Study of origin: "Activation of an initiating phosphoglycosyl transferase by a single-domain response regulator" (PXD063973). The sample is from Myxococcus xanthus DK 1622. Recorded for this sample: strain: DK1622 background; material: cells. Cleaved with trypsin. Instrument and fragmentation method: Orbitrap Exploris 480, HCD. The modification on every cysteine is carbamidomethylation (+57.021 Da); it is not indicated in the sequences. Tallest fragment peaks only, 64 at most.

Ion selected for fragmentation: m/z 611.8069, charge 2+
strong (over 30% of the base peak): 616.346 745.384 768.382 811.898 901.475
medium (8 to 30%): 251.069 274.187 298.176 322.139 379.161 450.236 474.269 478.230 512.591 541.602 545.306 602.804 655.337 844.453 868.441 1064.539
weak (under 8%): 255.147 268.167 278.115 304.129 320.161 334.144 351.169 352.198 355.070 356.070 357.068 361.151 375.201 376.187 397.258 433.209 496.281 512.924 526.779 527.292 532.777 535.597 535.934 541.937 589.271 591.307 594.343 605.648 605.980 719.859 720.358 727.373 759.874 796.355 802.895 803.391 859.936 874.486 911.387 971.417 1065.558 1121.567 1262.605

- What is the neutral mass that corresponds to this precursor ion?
  Take the m/z, subtract 1.00728, multiply what remains by 2, and you get 1221.599 Da.

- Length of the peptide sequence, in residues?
  Length: 12 residues.

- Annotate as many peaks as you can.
  y7 = 745.384, y9 = 901.475, y6 = 616.346, y5 = 545.306, y8 = 844.453, b4 = 379.161, parent-H2O 2+ = 602.804, a5 = 450.236, y4 = 474.269, b3 = 322.139, b5 = 478.230, y10 = 1064.539, y3 = 375.201, y5-H2O = 527.292, b4-H2O = 361.151, y7-H2O = 727.373, int. GYG = 278.115, y11 = 1121.567, int. YGV = 320.161, y10 2+ = 532.777, a4 = 351.169, b3-H2O = 304.129

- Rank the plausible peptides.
  TGYGVEAAVEAR (very likely) or ASYGVEAAVEAR (long shot)
The fragments do not clearly separate these candidates.

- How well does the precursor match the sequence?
  That is an error of +0.2 ppm, since the calculated m/z is 611.8068.

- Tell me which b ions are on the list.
  b3, b4 and b5.

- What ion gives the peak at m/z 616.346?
  Peak at m/z 616.346, assigned y6: the last 6 residues (AAVEAR), charge 1+.